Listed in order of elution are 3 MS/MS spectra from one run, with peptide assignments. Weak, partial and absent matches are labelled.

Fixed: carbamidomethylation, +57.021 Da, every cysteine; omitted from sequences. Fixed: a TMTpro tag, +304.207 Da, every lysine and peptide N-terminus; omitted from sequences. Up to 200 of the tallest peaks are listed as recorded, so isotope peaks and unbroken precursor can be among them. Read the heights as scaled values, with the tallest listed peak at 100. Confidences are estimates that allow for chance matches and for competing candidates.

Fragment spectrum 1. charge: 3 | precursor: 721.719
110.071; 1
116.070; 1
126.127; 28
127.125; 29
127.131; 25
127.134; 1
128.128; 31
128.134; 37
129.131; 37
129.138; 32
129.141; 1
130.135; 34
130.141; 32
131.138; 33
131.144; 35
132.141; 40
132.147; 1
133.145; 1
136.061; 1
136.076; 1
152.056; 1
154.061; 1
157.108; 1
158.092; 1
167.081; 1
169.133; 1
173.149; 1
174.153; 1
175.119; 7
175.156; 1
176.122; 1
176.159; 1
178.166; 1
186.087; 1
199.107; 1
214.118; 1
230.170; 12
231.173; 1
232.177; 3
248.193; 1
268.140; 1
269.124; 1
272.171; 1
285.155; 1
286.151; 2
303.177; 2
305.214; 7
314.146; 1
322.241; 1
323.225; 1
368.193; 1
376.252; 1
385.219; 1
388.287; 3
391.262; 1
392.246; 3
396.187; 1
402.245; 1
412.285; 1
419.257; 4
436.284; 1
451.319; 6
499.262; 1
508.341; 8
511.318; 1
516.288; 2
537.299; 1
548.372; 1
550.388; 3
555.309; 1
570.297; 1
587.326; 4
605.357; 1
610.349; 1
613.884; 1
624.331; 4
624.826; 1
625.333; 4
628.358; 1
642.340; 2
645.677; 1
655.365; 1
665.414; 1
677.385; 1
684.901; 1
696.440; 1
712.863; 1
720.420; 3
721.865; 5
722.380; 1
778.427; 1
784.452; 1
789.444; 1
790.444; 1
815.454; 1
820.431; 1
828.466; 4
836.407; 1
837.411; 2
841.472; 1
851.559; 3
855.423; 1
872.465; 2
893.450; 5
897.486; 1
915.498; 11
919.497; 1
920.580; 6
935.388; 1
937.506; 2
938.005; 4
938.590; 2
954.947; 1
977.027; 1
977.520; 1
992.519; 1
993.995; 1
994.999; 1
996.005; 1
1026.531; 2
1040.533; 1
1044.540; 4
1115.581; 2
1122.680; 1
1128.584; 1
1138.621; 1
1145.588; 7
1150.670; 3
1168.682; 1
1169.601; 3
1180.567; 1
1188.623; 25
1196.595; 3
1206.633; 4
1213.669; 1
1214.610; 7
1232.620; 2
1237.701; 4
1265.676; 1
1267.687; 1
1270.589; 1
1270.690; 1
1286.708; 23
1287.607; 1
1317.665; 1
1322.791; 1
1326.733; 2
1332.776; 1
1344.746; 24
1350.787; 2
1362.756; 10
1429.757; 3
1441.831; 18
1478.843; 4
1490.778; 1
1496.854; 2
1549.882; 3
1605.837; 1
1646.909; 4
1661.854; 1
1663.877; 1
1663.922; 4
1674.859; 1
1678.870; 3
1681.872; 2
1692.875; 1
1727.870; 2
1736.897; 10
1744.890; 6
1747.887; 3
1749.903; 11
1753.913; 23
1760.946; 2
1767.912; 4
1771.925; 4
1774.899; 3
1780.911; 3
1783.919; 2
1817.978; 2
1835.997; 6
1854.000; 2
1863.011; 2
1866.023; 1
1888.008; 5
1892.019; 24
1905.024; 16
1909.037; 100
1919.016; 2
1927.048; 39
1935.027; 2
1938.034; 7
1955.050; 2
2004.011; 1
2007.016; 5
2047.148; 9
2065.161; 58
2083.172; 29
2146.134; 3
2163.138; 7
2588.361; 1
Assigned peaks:
m/z 126.13: reporter ion
m/z 127.13: reporter ion
m/z 127.13: reporter ion
m/z 127.13: reporter ion
m/z 128.13: reporter ion
m/z 128.13: reporter ion
m/z 129.13: reporter ion
m/z 129.14: reporter ion
m/z 129.14: reporter ion
m/z 130.14: reporter ion
m/z 130.14: reporter ion
m/z 131.14: reporter ion
m/z 131.14: reporter ion
m/z 132.14: reporter ion
m/z 132.15: reporter ion
m/z 133.15: reporter ion
m/z 157.11: y1-H2O
m/z 158.09: y1-NH3
m/z 175.12: y1
m/z 176.12: y1 isotope
m/z 286.15: y2-NH3
m/z 303.18: y2
m/z 305.21: intact tag
m/z 385.22: y3-NH3
m/z 391.26: a1
m/z 402.25: y3
m/z 419.26: b1
m/z 499.26: y4-NH3
m/z 511.32: b4-H3PO4++
m/z 516.29: y4
m/z 570.30: y5-NH3
m/z 587.33: y5
m/z 828.47: y7
m/z 851.56: b2
m/z 897.49: y8-H2O
m/z 915.50: y8
m/z 920.58: b3-H3PO4
m/z 1026.53: y9-H2O
m/z 1044.54: y9
m/z 1145.59: y10
m/z 1150.67: b5-H3PO4
m/z 1214.61: y11-H3PO4
m/z 1237.70: b6-H3PO4
m/z 1317.67: b6-H2O
m/z 1350.79: b7-H3PO4
m/z 1478.84: b8-H3PO4
m/z 1549.88: b9-H3PO4
m/z 1646.91: y12-H3PO4
m/z 1663.92: b10-H3PO4
m/z 1727.87: y12-NH3
m/z 1744.89: y12
m/z 2163.14: precursor
Interpretation: NKS(ph)TESLQANVQR
Posterior probability: 80%
Alternatives: NKST(ph)ESLQANVQR, 10%
Protein's organism: Mus musculus; Precursor neutral mass: 2162.135 Da

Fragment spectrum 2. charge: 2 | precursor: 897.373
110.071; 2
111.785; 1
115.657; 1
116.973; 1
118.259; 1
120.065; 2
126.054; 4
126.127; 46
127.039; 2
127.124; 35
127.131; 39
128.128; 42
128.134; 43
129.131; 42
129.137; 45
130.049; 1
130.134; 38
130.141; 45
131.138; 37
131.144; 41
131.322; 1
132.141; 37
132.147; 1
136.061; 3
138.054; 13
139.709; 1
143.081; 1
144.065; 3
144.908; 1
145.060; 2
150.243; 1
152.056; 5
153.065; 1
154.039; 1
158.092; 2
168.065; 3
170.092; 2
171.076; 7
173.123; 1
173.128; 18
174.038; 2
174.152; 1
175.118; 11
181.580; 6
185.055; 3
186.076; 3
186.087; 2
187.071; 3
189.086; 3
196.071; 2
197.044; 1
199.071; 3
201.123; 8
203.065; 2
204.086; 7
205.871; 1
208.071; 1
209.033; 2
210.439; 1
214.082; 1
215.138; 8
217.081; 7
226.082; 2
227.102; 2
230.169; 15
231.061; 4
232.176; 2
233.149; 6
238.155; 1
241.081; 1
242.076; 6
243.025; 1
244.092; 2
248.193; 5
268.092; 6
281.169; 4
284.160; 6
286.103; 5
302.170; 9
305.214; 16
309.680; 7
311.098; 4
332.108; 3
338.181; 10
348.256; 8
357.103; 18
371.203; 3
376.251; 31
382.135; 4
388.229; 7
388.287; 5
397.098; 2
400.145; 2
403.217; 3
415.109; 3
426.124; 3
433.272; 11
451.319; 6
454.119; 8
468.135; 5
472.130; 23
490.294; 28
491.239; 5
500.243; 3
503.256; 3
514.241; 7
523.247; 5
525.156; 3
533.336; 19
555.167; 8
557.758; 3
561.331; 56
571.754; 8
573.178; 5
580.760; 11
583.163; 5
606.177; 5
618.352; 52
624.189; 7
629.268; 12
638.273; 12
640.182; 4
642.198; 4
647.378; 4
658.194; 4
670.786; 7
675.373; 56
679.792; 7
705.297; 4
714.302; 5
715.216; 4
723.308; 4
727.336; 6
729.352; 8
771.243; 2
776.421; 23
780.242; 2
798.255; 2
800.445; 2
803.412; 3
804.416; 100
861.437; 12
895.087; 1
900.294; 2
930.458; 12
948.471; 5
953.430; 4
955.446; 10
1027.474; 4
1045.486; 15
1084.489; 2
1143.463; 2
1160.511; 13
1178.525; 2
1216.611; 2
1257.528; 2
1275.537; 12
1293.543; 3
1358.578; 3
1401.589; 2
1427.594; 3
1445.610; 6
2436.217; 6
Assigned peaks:
m/z 120.07: y1
m/z 126.13: reporter ion
m/z 127.12: reporter ion
m/z 127.13: reporter ion
m/z 128.13: reporter ion
m/z 128.13: reporter ion
m/z 129.13: reporter ion
m/z 129.14: reporter ion
m/z 130.13: reporter ion
m/z 130.14: reporter ion
m/z 131.14: reporter ion
m/z 131.14: reporter ion
m/z 132.14: reporter ion
m/z 132.15: reporter ion
m/z 171.08: internal TS-H2O
m/z 173.13: internal SL-CO
m/z 186.09: internal GGA
m/z 187.07: internal GE
m/z 189.09: internal TS
m/z 199.07: internal DT-H2O
m/z 201.12: internal SL
m/z 203.07: internal DD-CO
m/z 215.14: y2-H2O
m/z 217.08: internal DT
m/z 226.08: internal GGE-H2O
m/z 231.06: internal DD
m/z 233.15: y2
m/z 244.09: internal GGE
m/z 302.17: y3-H2O
m/z 305.21: intact tag
m/z 332.11: internal DDT
m/z 348.26: a1
m/z 376.25: b1
m/z 403.22: y4-H2O
m/z 433.27: b2
m/z 490.29: b3
m/z 533.34: a4
m/z 561.33: b4
m/z 618.35: b5
m/z 647.38: a6
m/z 675.37: b6
m/z 776.42: a7
m/z 804.42: b7
m/z 861.44: b8
m/z 930.46: b9-H3PO4
m/z 1045.49: b10-H3PO4
m/z 1143.46: b10
m/z 1160.51: b11-H3PO4
m/z 1275.54: b12-H3PO4
Interpretation: AGGAGGEGS(ph)DDDTSLT
Posterior probability: 90%
Alternatives: AGGAGGEGSDDDTS(ph)LT, 5%
Modified residues: phosphorylation on S9; Calculated mass: 1792.7325 Da; Share of listed intensity explained: 68%; Protein's organism: Mus musculus; Precursor neutral mass: 1792.731 Da

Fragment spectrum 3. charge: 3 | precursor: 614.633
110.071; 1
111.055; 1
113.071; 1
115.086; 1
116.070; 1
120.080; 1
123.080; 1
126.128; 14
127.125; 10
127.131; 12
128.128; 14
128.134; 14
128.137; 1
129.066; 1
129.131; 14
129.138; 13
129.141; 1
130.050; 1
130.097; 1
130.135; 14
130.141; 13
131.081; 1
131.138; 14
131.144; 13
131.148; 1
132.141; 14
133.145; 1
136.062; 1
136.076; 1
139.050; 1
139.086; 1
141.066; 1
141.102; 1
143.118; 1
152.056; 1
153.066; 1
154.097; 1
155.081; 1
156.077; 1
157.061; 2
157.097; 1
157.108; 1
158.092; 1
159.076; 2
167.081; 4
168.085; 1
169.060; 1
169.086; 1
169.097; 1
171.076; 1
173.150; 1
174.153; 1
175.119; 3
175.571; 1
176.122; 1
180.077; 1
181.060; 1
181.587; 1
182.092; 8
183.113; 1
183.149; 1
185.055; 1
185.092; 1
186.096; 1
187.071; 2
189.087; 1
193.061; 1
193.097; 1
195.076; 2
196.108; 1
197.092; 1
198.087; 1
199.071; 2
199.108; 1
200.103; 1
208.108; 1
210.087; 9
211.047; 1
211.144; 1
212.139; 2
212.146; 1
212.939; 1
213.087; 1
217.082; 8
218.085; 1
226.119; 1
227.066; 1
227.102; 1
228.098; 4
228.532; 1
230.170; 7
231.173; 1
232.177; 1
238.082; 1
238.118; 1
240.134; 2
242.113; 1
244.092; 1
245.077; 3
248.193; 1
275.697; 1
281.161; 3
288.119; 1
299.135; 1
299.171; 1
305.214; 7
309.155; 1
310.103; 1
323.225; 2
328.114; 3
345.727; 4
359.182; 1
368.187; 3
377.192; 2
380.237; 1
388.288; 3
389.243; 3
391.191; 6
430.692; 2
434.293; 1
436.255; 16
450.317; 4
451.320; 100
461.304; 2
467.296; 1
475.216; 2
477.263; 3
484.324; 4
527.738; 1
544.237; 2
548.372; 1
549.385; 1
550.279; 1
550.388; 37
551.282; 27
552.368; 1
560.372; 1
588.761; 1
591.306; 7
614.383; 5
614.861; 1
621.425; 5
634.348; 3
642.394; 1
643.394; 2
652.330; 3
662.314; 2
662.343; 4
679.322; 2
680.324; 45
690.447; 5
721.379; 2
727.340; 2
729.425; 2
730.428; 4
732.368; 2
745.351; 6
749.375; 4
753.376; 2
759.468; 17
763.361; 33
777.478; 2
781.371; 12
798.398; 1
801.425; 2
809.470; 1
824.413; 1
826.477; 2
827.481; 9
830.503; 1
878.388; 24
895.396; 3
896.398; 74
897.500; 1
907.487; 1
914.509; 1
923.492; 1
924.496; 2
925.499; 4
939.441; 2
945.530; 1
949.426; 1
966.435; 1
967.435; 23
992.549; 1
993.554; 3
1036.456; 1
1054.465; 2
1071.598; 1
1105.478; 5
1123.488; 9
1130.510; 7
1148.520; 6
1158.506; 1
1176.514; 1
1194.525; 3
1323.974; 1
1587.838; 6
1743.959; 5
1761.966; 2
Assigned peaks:
m/z 126.13: reporter ion
m/z 127.13: reporter ion
m/z 127.13: reporter ion
m/z 128.13: reporter ion
m/z 128.13: reporter ion
m/z 128.14: reporter ion
m/z 129.13: reporter ion
m/z 129.14: reporter ion
m/z 129.14: reporter ion
m/z 130.14: reporter ion
m/z 130.14: reporter ion
m/z 131.08: internal AS-CO
m/z 131.14: reporter ion
m/z 131.14: reporter ion
m/z 131.15: reporter ion
m/z 132.14: reporter ion
m/z 133.15: reporter ion
m/z 141.07: internal AS-H2O
m/z 159.08: internal AS
m/z 187.07: internal DA
m/z 189.09: internal TD-CO
m/z 199.07: internal TD-H2O
m/z 217.08: internal TD
m/z 218.09: internal TD isotope
m/z 227.07: internal DE-H2O
m/z 245.08: internal DE
m/z 275.70: y2++
m/z 288.12: internal TDA
m/z 305.21: intact tag
m/z 345.73: y4-H3PO4++
m/z 389.24: y5-H3PO4++
m/z 434.29: y1-NH3
m/z 436.26: b1
m/z 451.32: y1
m/z 550.39: y2
m/z 551.28: b2
m/z 621.43: y3
m/z 652.33: a3
m/z 662.31: b3-H2O
m/z 680.32: b3
m/z 690.45: y4-H3PO4
m/z 753.38: a4
m/z 763.36: b4-H2O
m/z 777.48: y5-H3PO4
m/z 781.37: b4
m/z 878.39: b5-H2O
m/z 896.40: b5
m/z 939.44: a6
m/z 949.43: b6-H2O
m/z 967.44: b6
m/z 1036.46: b7-H2O
m/z 1054.47: b7
m/z 1123.49: b8-H3PO4
m/z 1194.53: b9-H3PO4
Interpretation: MDETDASS(ph)AVK
Posterior probability: 98%
Modified residues: phosphorylation on S8; Calculated mass: 1840.8775 Da; Share of listed intensity explained: 71%; Protein's organism: Mus musculus; Precursor neutral mass: 1840.877 Da

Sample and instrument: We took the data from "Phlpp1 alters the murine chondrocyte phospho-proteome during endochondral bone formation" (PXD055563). This sample is of Mus musculus origin. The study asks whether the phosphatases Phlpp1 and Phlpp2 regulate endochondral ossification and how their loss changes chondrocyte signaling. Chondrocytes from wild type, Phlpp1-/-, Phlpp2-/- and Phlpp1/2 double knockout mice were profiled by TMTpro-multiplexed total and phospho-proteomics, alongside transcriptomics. Conditions of this sample: material: chondrocytes; extract: phosphopeptide enriched (Fe-NTA); fraction: 11. Enzyme used for proteolysis: trypsin. Instrument = Orbitrap Fusion Lumos.